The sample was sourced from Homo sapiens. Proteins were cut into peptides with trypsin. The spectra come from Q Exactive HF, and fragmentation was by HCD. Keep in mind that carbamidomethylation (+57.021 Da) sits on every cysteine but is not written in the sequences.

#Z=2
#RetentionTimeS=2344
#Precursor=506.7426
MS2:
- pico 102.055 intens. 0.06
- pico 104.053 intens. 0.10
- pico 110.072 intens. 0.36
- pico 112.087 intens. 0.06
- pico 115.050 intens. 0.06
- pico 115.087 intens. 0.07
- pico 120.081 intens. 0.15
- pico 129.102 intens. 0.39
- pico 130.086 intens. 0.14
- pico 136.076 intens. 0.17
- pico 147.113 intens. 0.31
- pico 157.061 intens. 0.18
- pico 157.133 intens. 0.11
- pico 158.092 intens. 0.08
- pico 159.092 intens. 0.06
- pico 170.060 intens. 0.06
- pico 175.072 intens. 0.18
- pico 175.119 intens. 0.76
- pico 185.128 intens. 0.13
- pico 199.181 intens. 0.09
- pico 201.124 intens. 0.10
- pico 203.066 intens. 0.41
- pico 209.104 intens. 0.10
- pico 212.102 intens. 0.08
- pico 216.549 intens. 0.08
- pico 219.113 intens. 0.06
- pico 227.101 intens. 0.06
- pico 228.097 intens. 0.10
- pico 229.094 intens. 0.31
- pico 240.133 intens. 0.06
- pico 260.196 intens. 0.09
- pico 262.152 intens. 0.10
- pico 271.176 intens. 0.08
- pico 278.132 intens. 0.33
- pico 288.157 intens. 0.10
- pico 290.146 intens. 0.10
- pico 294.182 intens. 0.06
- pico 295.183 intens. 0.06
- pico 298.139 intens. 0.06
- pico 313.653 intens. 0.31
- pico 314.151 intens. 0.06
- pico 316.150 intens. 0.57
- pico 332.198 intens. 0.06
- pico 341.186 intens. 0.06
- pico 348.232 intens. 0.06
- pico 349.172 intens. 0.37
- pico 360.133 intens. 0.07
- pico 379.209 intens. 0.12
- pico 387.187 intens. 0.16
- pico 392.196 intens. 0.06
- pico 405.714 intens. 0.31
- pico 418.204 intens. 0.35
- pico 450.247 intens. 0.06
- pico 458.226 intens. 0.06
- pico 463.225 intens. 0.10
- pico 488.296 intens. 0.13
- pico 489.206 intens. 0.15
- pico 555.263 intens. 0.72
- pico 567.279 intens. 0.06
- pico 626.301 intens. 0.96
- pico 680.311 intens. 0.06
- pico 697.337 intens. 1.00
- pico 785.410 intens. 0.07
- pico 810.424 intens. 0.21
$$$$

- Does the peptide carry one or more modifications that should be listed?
  The answer is no.

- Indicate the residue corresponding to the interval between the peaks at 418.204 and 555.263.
  Observed difference: 137.059. Matching residue: histidine (H). Residue mass: 137.059.

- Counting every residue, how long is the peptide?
  The peptide is 9 residues long.

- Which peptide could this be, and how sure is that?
  SDLAAHQDR [0.99]

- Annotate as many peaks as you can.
    110.07 Imm-H
  112.09 Imm-R-NH3
  157.13 internal LA-CO
  158.09 y1-NH3
  175.07 a2
  175.12 y1
  185.13 internal LA
  203.07 b2
  209.10 internal AH
  278.13 y4++
  288.16 a3
  290.15 y2
  298.14 b3-H2O
  313.65 y5++
  316.15 b3
  349.17 y6++
  387.19 b4
  405.71 y7++
  418.20 y3
  458.23 b5
  463.23 y8++
  555.26 y4
  626.30 y5
  680.31 y6-NH3
  697.34 y6
  810.42 y7

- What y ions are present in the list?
  y1, y2, y3, y4, y5, y6, y7 and y8.

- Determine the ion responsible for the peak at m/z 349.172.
  At m/z 349.172: y6++, corresponding to the last 6 residues (AAHQDR), charge 2+.